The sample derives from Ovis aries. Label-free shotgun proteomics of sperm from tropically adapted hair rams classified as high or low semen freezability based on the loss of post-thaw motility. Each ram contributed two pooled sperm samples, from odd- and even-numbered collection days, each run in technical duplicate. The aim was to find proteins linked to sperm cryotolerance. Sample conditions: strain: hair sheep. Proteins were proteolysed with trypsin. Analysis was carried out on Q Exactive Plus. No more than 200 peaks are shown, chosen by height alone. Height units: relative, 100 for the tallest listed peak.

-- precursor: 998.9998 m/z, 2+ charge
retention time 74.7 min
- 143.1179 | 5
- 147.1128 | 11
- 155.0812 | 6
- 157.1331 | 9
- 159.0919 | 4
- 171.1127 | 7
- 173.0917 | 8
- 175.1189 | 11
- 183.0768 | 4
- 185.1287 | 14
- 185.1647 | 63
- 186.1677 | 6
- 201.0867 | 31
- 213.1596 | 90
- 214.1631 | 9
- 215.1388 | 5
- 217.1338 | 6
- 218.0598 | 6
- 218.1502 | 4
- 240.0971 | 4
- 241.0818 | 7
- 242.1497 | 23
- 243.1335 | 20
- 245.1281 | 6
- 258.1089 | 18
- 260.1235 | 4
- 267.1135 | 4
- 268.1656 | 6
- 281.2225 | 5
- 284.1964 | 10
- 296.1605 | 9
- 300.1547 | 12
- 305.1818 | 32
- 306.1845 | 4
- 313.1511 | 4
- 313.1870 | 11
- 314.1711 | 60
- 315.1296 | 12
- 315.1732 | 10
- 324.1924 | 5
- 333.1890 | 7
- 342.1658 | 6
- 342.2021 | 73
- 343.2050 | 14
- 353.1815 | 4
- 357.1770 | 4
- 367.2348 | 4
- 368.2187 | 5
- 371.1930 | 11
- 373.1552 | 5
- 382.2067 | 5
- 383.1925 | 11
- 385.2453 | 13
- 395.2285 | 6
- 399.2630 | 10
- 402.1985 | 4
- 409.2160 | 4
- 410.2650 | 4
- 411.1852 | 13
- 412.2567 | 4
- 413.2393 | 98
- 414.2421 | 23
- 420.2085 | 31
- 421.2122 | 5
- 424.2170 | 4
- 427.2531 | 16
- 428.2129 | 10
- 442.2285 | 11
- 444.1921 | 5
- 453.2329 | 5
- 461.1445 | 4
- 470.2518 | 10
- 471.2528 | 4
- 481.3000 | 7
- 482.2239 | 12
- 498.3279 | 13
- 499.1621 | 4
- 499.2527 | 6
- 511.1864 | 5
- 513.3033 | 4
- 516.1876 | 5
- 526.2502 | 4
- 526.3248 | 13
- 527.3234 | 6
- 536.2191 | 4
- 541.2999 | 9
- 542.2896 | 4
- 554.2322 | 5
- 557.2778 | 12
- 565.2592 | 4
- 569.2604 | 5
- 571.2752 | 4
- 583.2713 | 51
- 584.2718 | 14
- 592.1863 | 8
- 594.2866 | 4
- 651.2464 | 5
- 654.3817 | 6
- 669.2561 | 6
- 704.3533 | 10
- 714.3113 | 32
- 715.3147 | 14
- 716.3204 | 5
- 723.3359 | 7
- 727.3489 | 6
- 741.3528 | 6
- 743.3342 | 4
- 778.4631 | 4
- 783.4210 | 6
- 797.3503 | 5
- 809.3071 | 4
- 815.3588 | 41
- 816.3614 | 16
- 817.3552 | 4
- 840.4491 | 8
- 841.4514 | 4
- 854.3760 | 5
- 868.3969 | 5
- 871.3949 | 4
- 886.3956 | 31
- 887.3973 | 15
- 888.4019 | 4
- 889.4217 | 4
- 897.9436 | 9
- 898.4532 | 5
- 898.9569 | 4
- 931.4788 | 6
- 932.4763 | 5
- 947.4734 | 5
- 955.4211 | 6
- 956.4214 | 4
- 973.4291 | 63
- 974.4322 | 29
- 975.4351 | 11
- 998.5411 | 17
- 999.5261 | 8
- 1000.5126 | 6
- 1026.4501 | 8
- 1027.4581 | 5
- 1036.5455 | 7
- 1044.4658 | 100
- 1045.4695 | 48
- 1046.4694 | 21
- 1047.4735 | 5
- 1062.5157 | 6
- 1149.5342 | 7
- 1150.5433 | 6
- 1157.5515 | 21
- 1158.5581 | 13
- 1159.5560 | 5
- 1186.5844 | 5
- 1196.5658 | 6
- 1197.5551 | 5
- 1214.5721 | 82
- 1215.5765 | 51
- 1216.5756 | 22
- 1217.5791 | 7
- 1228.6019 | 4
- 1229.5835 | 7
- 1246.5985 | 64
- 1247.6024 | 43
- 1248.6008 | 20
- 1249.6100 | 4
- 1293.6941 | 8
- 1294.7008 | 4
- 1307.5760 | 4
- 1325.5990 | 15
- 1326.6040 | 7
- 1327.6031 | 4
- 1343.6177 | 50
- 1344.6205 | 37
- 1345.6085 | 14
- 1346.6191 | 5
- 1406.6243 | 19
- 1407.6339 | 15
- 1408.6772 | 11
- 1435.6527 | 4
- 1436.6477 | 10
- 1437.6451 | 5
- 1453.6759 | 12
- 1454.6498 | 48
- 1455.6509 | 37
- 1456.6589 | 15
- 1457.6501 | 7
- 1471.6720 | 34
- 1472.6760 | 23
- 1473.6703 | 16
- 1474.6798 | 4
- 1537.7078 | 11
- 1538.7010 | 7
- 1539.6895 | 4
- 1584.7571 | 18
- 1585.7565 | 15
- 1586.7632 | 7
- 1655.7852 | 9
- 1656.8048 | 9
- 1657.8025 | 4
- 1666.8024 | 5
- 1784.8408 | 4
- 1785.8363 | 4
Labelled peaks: y1+ +K (147.1128), y2+ +A (218.1502), y3+ +S (305.1818), y4+ +D (420.2085), y5+ +Y (583.2713), y6+ +M (714.3113), y7+ +T (815.3588), y8+ +A (886.3956), y9+ +S (973.4291), y10+ +A (1044.4658), y11+ +I (1157.5515), y12+ +G (1214.5721), y13+ +E (1343.6177), y14+ +Q (1471.6720), y15+ +I (1584.7571), y16+ +A (1655.7852), y17+ +E (1784.8408), b2+ +VL (213.1596), b3+ +E (342.2021), b4+ +A (413.2393), b5+ +I (526.3248), b6+ +Q (654.3817), b7+ +E (783.4210), b8+ +G (840.4491), y4-H2O+ (402.1985), y5-H2O+ (565.2592), y7-H2O+ (797.3503), y9-H2O+ (955.4211), y10-H2O+ (1026.4501), y12-H2O+ (1196.5658), y13-H2O+ (1325.5990), y14-NH3+ (1454.6498), b3-H2O+ (324.1924), b4-H2O+ (395.2285), a2+ (185.1647), a4+ (385.2453), a5+ (498.3279), int. GI-CO (143.1179), int. AT-H2O (155.0812), int. AI-CO (157.1331), int. GI (171.1127), int. AT (173.0917), int. EA-H2O (183.0768), int. AI (185.1287), int. EA (201.0867), int. LE-CO (215.1388), int. QE-H2O (240.0971), int. IQ (242.1497), int. LE (243.1335), int. QE (258.1089), int. SAT (260.1235), int. LEA-H2O (296.1605), int. EGI (300.1547), int. AIQ (313.1870), int. LEA (314.1711), int. QEG (315.1296), int. IQE-H2O (353.1815), int. IQE (371.1930), int. LEAI (427.2531), int. IQEG (428.2129), int. EAIQ (442.2285), int. TMYD (511.1864), a2+ isotope (186.1677), b2+ isotope (214.1631), y3+ isotope (306.1845), int. LEA isotope (315.1732), b3+ isotope (343.2050), b4+ isotope (414.2421), y4+ isotope (421.2122), b5+ isotope (527.3234), y5+ isotope (584.2718), y6+ isotope (715.3147), y6+ 2nd isotope (716.3204), y7+ isotope (816.3614), b8+ isotope (841.4514), y8+ isotope (887.3973), y8+ 2nd isotope (888.4019), y9-H2O+ isotope (956.4214), y9+ isotope (974.4322), y9+ 2nd isotope (975.4351), y10-H2O+ isotope (1027.4581), y10+ isotope (1045.4695), y10+ 2nd isotope (1046.4694), y10+ 3rd isotope (1047.4735), y11+ isotope (1158.5581), y11+ 2nd isotope (1159.5560), y12+ isotope (1215.5765), y12+ 2nd isotope (1216.5756), y12+ 3rd isotope (1217.5791), y13-H2O+ isotope (1326.6040), y13-H2O+ 2nd isotope (1327.6031), y13+ isotope (1344.6205), y14-NH3+ isotope (1455.6509), y14-NH3+ 2nd isotope (1456.6589), y14-NH3+ 3rd isotope (1457.6501), y14+ isotope (1472.6760), y14+ 2nd isotope (1473.6703), y14+ 3rd isotope (1474.6798), y15+ isotope (1585.7565), y15+ 2nd isotope (1586.7632), y17+ isotope (1785.8363)
Possible sequences:
1. VLEAIQEGIASATMYDSAK	confident, 99%
Formula: C86H141N21O31S; Explained intensity: 73%; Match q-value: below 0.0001; Measured neutral mass: 1995.985 Da; Residues the ladder does not order: V1-L2